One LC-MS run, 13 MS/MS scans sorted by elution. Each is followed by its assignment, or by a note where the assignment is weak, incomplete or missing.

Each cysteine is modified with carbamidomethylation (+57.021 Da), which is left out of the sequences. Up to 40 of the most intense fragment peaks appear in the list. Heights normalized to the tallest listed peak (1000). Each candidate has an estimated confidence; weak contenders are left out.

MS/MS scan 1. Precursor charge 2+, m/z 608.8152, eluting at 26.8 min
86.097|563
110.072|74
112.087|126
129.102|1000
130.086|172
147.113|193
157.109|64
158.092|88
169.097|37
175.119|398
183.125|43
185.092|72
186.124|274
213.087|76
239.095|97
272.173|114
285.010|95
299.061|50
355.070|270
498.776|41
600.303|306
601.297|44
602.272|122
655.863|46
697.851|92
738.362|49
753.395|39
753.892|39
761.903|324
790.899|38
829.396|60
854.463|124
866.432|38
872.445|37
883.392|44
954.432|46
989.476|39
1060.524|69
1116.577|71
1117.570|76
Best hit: RAMNEINAAAR
How sure: near certain, 99%
Elemental formula: C48H85N19O16S
Annotation: 86.097 immonium L/I; 175.119 y1+; 600.303 precursor-NH3++; 112.087 immonium R-NH3; 602.272 b5+; 158.092 y1-NH3+; 1060.524 y10+; 157.109 y1-H2O+; 829.396 b7+; 954.432 b9-NH3+; 883.392 b8-NH3+; 989.476 y9+

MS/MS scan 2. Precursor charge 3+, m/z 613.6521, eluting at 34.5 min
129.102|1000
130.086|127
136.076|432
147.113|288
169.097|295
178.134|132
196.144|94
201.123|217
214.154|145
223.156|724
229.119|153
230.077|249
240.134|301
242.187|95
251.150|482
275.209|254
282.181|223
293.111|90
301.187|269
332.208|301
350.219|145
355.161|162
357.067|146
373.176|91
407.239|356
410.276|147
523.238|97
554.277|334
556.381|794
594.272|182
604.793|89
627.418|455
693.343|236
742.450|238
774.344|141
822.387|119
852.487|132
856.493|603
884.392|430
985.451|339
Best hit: HIVGM[Oxidation]TGDGVNDAPALKK
How sure: near certain, 99%
Elemental formula: C78H131N23O26S
Annotation: 129.102 y1-H2O+; 556.381 y5+; 223.156 a2+; 856.493 y8+; 251.150 b2+; 627.418 y6+; 884.392 b9+; 407.239 b4+; 554.277 b5+; 332.208 b3-H2O+; 240.134 internal-APA; 169.097 internal-AP; 147.113 y1+; 275.209 y2+; 230.077 internal-ND; 742.450 y7+; 282.181 internal-PAL; 355.161 internal-DAPA; 410.276 internal-PALK; 350.219 b3+; 130.086 y1-NH3+; 242.187 internal-LK

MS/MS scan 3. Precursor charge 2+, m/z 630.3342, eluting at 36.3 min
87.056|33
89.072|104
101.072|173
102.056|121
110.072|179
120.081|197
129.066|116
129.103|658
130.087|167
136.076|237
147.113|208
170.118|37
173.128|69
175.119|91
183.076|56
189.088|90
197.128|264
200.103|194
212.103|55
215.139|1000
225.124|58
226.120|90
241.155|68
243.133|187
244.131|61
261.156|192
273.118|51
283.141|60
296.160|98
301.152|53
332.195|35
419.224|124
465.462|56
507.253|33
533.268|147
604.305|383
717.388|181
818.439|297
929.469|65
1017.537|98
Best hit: EIAQTIANSANK
How sure: near certain, 99%
Elemental formula: C52H90N16O20
Annotation: 215.139 a2+; 129.103 y1-H2O+; 604.305 y6+; 818.439 y8+; 147.113 y1+; 200.103 internal-AQ; 261.156 y2+; 243.133 b2+; 717.388 y7+; 101.072 immonium Q; 130.087 y1-NH3+; 533.268 y5+; 419.224 y4+; 102.056 a1+; 296.160 b3-H2O+; 1017.537 y10+; 929.469 y9-NH3+; 244.131 y2-NH3+; 283.141 internal-AQT-H2O; 225.124 b2-H2O+; 301.152 internal-AQT; 273.118 internal-ANS; 332.195 y3+; 87.056 immonium N

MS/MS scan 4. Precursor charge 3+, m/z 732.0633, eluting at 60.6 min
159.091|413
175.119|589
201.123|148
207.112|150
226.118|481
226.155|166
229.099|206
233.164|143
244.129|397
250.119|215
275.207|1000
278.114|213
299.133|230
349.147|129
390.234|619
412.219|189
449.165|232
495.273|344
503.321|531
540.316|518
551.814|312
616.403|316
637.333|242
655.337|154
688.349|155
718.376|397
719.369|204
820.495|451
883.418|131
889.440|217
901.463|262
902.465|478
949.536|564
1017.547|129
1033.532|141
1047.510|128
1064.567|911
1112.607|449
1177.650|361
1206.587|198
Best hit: KPGGSLKDSFLDEGFILDKK
How sure: near certain, 99%
Elemental formula: C100H160N24O31
Annotation: 275.207 y2+; 1064.567 y9+; 390.234 y3+; 949.536 y8+; 503.321 y4+; 540.316 b6+; 820.495 y7+; 1112.607 b11-H2O+; 244.129 internal-KD; 1177.650 y10+; 616.403 y5+; 449.165 internal-DEGF; 299.133 internal-PGGS; 412.219 internal-PGGSL; 226.155 b2+; 201.123 internal-SL; 1033.532 y19++; 1017.547 b10+

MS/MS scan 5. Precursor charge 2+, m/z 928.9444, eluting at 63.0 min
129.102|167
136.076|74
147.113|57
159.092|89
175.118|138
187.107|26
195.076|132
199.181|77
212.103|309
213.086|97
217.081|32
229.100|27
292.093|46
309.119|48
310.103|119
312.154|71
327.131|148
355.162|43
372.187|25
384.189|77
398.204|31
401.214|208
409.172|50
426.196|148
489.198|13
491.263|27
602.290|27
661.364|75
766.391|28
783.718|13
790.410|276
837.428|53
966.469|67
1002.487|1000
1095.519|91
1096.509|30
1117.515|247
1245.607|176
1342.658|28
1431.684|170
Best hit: NPDVWKDPDEFIPER
How sure: near certain, 99%
Elemental formula: C84H121N21O27
Annotation: 1002.487 y8+; 212.103 b2+; 790.410 y6+; 1117.515 y9+; 401.214 y3+; 1245.607 y10+; 1431.684 y11+; 327.131 b3+; 426.196 b4+; 175.118 y1+; 195.076 b2-NH3+; 310.103 b3-NH3+; 213.086 internal-PD; 159.092 immonium W; 384.189 y3-NH3+; 661.364 y5+; 312.154 internal-PDV; 409.172 b4-NH3+; 309.119 b3-H2O+; 398.204 a4+; 489.198 internal-PDEF

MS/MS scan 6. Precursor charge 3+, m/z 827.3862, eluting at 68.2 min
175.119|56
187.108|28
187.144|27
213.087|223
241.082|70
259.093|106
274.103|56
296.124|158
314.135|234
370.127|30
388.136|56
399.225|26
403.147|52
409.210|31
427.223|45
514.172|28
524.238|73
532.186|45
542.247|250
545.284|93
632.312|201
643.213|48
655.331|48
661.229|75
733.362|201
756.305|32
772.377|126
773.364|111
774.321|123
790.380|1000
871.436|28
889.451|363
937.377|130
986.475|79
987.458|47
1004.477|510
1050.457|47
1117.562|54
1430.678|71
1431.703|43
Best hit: SGEEEELYLPDTIDVGTSNQQR
How sure: near certain, 99%
Elemental formula: C103H162N28O43
Annotation: 790.380 y7+; 1004.477 y9+; 889.451 y8+; 542.247 internal-PDTID; 314.135 internal-PDT; 213.087 internal-PD; 632.312 y5+; 733.362 y6+; 296.124 internal-PDT-H2O; 937.377 b8+; 772.377 y14++; 774.321 b7+; 773.364 y7-NH3+; 259.093 internal-EE; 545.284 y4+; 986.475 y9-H2O+; 661.229 b6+; 1430.678 y13+; 241.082 internal-EE-H2O; 274.103 b3+; 388.136 internal-EEE; 175.119 y1+; 1117.562 y10+; 403.147 b4+; 643.213 b6-H2O+; 987.458 y9-NH3+; 1050.457 b9+; 532.186 b5+; 756.305 b7-H2O+; 370.127 internal-EEE-H2O; 514.172 b5-H2O+; 871.436 y8-H2O+

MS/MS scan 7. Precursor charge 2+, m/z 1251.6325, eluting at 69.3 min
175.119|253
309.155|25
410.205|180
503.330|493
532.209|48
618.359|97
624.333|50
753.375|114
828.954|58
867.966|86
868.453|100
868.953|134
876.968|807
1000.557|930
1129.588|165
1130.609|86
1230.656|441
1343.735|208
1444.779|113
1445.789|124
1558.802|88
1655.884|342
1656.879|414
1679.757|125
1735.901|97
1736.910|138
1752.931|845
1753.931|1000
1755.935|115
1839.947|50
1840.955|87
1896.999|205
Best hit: SIGGSGFGSPPNTLTEPVWDTVKR
How sure: near certain, 99%
Elemental formula: C111H172N30O36
Annotation: 1753.931 y15+ iso1; 1000.557 y8+; 1752.931 y15+; 876.968 y15++; 503.330 y4+; 1230.656 y10+; 1656.879 y14+ iso1; 1655.884 y14+; 175.119 y1+; 1343.735 y11+; 1896.999 y17+; 410.205 internal-PPNT; 1129.588 y9+; 1736.910 y15-NH3+ iso1; 868.953 y15-NH3++ iso1; 1445.789 y12+ iso1; 1444.779 y12+; 868.453 y15-NH3++; 1735.901 y15-NH3+; 618.359 y5+; 1558.802 y13+; 1840.955 y16+ iso1; 867.966 y15-H2O++; 1839.947 y16+; 624.333 internal-PPNTLT; 309.155 internal-PPN

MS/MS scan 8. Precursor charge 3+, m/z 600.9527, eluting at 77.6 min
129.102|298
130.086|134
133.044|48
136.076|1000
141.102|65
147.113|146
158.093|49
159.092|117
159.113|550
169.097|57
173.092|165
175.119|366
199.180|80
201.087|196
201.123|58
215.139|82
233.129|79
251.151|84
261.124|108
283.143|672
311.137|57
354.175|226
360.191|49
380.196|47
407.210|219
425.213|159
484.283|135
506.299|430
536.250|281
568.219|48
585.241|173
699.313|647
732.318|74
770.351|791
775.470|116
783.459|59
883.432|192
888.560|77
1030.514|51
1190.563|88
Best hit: SVPANAACFLAYEMTR
How sure: very likely, 90%
Elemental formula: C78H121N21O24S2
Annotation: 136.076 immonium Y; 770.351 y6+; 283.143 internal-PAN; 699.313 y5+; 159.113 a2+; 175.119 y1+; 536.250 y4+; 354.175 internal-PANA; 407.210 y3+; 883.432 y7+; 425.213 internal-PANAA; 169.097 b2-H2O+; 1030.514 y8+; 158.093 y1-NH3+; 133.044 immonium C(cam)

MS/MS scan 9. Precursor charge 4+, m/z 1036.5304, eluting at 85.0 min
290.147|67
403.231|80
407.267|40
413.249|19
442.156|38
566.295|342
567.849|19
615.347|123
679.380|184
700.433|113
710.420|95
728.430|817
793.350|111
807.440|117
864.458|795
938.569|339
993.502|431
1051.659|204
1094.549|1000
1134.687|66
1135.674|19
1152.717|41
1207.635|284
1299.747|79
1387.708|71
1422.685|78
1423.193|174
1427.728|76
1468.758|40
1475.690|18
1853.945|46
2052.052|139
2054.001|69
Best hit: KGSITQIPILTM[Oxidation]PNDDITHPTPDLTGYITEGQIYIDR
How sure: near certain, 99%
Elemental formula: C183H292N46O61S
Annotation: 1094.549 y9+; 728.430 b7+; 864.458 y7+; 993.502 y8+; 566.295 y4+; 938.569 b9+; 1207.635 y10+; 1051.659 b10+; 679.380 y5+; 1423.193 y25++ iso1; 2052.052 y18+; 615.347 b6+; 807.440 y6+; 700.433 a7+; 710.420 b7-H2O+; 403.231 y3+; 1299.747 b12+; 1422.685 y25++; 1427.728 y12+; 290.147 y2+; 1134.687 b11-H2O+; 1152.717 b11+; 1468.758 b27++; 442.156 internal-PNDD; 413.249 b8++; 1135.674 b11-NH3+; 567.849 b11-H2O++

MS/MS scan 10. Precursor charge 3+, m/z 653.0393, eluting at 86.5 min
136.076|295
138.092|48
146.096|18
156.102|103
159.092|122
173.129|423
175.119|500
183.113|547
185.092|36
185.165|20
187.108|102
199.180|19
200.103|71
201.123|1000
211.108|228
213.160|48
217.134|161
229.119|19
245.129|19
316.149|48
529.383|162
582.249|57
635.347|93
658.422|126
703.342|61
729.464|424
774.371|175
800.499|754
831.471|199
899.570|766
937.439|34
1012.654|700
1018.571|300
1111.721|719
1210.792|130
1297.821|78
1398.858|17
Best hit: EVGDGTTSVVIVAAELLKR
How sure: near certain, 99%
Elemental formula: C85H149N23O29
Annotation: 201.123 a2+; 899.570 y8+; 800.499 y7+; 1111.721 y10+; 1012.654 y9+; 175.119 y1+; 729.464 y6+; 211.108 b2-H2O+; 529.383 y4+; 1210.792 y11+; 658.422 y5+; 187.108 internal-SV; 1297.821 y12+; 213.160 internal-VI; 185.165 internal-VI-CO; 229.119 b2+

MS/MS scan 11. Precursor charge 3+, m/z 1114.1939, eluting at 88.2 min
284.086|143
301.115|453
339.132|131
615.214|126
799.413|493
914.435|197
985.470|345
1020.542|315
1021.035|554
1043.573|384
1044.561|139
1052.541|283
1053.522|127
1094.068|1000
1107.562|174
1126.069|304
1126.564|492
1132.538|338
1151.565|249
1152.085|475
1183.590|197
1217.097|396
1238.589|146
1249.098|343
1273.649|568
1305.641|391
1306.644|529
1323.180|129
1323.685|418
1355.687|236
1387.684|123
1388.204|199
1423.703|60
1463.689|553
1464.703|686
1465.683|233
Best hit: GNEMAEVLMDFPQLTMTLPDGREESVM[Oxidation]KR
How sure: likely, 75%
Also possible: GNEMAEVLMDFPQLTM[Oxidation]TLPDGREESVMKR (long shot, 15%)
Annotation, assuming the first: 1094.068 y19-CH4SO++; 1273.649 y22-CH4SO++; 1021.035 y18-CH4SO++ iso1; 1126.564 y19++ iso1; 301.115 b3+; 1217.097 y21-CH4SO++; 1305.641 y22++; 1249.098 y21++; 1020.542 y18-CH4SO++; 1126.069 y19++; 1052.541 y18++; 1183.590 y20++; 1107.562 y9+; 284.086 b3-NH3+; 615.214 b6-NH3+

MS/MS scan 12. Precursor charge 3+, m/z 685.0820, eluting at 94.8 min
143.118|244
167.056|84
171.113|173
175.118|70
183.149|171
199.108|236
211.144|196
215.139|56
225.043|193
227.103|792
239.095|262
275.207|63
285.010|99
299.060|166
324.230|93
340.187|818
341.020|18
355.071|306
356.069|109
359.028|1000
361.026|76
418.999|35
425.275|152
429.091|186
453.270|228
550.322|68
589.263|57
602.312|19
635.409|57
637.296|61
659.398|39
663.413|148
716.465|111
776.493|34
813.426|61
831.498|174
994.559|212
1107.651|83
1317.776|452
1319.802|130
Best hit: GLLPELLPLLYDQTVIKK
How sure: very likely, 90%
Elemental formula: C98H165N21O26
Annotation: 340.187 internal-LPE; 1317.776 y11+; 143.118 a2+; 453.270 internal-LLPE; 994.559 y8+; 831.498 y7+; 171.113 b2+; 663.413 internal-PELLPL; 716.465 y6+; 324.230 internal-LLP; 1107.651 y9+; 550.322 internal-PELLP; 275.207 y2+; 659.398 y11++

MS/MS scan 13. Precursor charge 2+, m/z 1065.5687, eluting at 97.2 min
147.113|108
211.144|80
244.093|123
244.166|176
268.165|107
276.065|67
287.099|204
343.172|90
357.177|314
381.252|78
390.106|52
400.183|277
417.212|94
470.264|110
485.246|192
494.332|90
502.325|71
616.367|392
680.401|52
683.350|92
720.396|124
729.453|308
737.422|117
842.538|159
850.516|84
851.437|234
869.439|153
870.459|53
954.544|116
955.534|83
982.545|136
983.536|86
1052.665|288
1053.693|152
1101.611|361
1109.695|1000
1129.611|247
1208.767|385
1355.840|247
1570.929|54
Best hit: IGNDCSQFVGPLLLNELLK
How sure: near certain, 99%
Elemental formula: C95H156N24O29S
Annotation: 1109.695 y10+; 616.367 y5+; 1208.767 y11+; 357.177 internal-LNE; 729.453 y6+; 1052.665 y9+; 400.183 b4+; 1355.840 y12+; 287.099 internal-GND; 842.538 y7+; 244.093 internal-NE; 470.264 internal-LLNE; 147.113 y1+; 268.165 internal-GPL; 211.144 internal-PL; 381.252 internal-GPLL; 502.325 y4+; 276.065 internal-DC; 1570.929 y14+; 390.106 internal-NDC; 680.401 internal-PLLLNE

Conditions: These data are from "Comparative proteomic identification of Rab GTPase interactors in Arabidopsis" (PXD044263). Derived from Arabidopsis thaliana. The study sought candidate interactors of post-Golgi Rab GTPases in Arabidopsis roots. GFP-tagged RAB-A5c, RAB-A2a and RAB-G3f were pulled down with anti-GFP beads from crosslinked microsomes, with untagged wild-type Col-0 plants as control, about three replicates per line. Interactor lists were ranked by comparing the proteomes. Recorded for this sample: strain: Col-0; material: roots; treatment: naphthyl acetic acid; dose: 5 µM; time: 3 days after treatment (17 days growth); medium: 0.3x Murashige and Skoog, 1% sucrose, liquid; extract: anti-GFP co-immunoprecipitation of crosslinked microsomes. The digesting enzyme was trypsin. Measurements were performed with Q Exactive as the instrument.